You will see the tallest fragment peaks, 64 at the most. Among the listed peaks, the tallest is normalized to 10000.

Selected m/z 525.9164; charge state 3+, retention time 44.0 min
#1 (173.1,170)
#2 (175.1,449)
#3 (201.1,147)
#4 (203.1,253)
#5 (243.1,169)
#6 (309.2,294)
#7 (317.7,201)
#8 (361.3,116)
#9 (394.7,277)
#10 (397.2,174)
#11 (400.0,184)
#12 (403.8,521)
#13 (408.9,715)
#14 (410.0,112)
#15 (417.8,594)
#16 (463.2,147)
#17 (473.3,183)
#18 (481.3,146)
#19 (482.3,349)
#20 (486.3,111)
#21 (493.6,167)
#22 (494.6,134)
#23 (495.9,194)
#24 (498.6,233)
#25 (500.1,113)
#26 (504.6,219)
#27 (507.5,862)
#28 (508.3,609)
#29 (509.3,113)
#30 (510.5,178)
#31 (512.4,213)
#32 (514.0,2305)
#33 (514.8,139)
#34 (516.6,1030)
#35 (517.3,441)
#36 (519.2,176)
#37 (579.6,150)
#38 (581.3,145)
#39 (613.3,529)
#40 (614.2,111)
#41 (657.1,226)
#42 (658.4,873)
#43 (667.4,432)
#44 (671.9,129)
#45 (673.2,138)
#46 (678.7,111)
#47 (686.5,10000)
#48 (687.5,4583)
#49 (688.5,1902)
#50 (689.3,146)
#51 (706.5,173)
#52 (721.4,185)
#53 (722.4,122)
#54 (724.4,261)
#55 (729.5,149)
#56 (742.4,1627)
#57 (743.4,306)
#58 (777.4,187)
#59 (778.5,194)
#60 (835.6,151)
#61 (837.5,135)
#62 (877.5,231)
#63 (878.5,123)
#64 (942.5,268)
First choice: NKPFM(ox)SLETDYSK (0.99)
Calculated mass: 1574.7287 Da
Precursor error: -0.8 ppm
Bonds covered: 5 of 12
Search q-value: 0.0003
Precursor neutral mass: 1574.727 Da
Assignments: 317.7 b5^2 | 408.9 b7-18^2 | 417.8 b7^2 | 512.4 y4 | 613.3 y5 | 614.2 y5 13C | 658.4 y11-18^2 | 667.4 y11^2 | 724.4 y6-18 | 742.4 y6 | 743.4 y6 13C | 942.5 y8

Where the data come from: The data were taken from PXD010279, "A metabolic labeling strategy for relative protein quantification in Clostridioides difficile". The analysed material came from Clostridioides difficile 630. Sample conditions: strain: 630Δerm; material: cells; extract: cytosolic protein fraction; medium: brain heart infusion (BHI) complex medium; time: late exponential phase; internal standard: 15N-labelled cells grown on 15N-CDCM. The peptides result from digestion with trypsin. Spectra from LTQ Orbitrap Velos, fragmentation method CID. Fragment masses are of low resolution, good to about 0.5 m/z.